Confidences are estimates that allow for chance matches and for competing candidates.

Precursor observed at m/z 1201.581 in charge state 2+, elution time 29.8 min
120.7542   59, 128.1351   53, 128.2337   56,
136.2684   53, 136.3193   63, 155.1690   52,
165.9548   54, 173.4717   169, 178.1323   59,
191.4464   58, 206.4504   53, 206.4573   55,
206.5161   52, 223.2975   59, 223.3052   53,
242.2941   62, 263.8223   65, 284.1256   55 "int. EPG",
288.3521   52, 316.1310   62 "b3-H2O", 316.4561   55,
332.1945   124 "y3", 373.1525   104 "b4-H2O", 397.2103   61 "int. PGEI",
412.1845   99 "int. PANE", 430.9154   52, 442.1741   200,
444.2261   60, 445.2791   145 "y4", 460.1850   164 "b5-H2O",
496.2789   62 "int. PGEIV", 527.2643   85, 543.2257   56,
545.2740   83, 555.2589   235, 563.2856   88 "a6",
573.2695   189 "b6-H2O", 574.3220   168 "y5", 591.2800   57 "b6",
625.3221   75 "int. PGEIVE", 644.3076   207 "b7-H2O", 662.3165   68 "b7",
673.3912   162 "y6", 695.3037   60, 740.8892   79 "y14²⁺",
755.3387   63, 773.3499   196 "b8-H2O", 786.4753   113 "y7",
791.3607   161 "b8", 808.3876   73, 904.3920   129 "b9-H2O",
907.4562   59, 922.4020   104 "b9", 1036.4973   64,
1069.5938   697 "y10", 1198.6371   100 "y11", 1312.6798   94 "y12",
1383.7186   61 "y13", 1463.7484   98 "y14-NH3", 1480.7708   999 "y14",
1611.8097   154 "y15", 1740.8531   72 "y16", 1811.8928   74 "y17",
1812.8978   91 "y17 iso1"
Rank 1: EGFGSIAEMPANEPGEIVELNAK (0.99)
Modifications: none; Formula: C104H164N26O37S; Theoretical neutral mass: 2401.1471 Da; Backbone bonds with an ion: 13 of 22; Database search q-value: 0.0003; Observed mass: 2401.147 Da

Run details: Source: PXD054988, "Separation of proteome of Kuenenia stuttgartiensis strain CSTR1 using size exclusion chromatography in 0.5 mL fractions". Organism of origin: Candidatus Kuenenia stuttgartensis. Conditions of this sample: run type: fraction series; strain: CSTR1; material: cell extract; extract: size exclusion fraction F3 (0.5 mL); fraction: F3. The peptides result from digestion with trypsin. The peptide ions were fragmented by HCD; the mass spectrometer was Orbitrap Fusion.